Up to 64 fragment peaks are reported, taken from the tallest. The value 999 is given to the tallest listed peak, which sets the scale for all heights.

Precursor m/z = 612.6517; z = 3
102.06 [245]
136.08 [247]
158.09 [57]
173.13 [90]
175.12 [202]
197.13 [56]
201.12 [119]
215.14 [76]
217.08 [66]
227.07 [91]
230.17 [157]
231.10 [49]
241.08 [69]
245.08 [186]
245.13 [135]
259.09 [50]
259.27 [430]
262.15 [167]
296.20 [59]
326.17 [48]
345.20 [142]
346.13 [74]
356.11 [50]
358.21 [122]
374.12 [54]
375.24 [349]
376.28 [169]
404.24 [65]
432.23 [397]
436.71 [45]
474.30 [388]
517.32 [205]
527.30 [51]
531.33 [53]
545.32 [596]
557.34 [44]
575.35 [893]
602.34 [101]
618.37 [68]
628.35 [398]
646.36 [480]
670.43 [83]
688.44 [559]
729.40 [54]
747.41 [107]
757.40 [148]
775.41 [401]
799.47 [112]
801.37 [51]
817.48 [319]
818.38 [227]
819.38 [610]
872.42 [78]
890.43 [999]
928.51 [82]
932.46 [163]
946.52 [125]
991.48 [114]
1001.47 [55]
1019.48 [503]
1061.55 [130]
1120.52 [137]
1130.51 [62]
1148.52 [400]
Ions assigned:
mz,ion
102.06,imm E
158.09,y1-NH3
173.13,internal SL-CO
175.12,y1
197.13,internal LT-H2O
201.12,internal SL
215.14,internal LT
217.08,internal ED-CO
227.07,internal ED-H2O
230.17,cleaved tag
231.10,internal TE
241.08,internal EE-H2O
245.08,internal ED
245.13,y2-NH3
259.09,internal EE
262.15,y2
345.20,b1
346.13,internal TED
356.11,internal EDE-H2O
358.21,y3-NH3
374.12,internal EDE
375.24,y3
404.24,a2
432.23,b2
474.30,y4
517.32,a3
527.30,b3-H2O
545.32,b3
557.34,y5-H2O
575.35,y5
618.37,a4
628.35,b4-H2O
646.36,b4
670.43,y6-H2O
688.44,y6
747.41,a5
757.40,b5-H2O
775.41,b5
799.47,y7-H2O
817.48,y7
872.42,b6-H2O
890.43,b6
928.51,y8-H2O
946.52,y8
991.48,a7
1001.47,b7-H2O
1019.48,b7
1061.55,y9
1120.52,a8
1130.51,b8-H2O
1148.52,b8
Candidate: [TMT6plex]-DSLTEDEELTVLSR
Match confidence: 99%
Modified residues: a TMT 6/10/11-plex tag on the N-terminus
Molecular formula: C74[13C]4H131N18[15N]O31
Calculated monoisotopic mass: 1834.9363 Da
Precursor mass error: -1.6 ppm
Explained intensity: 82%
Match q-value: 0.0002
Order not fixed by the main ion series: none

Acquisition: The sample derives from Bacillus subtilis PY79. Sample conditions: strain: PY79; material: mature spores; extract: high pH reversed-phase peptide fraction; fraction: 1. The protease here was trypsin. Spectrometer: Orbitrap Fusion.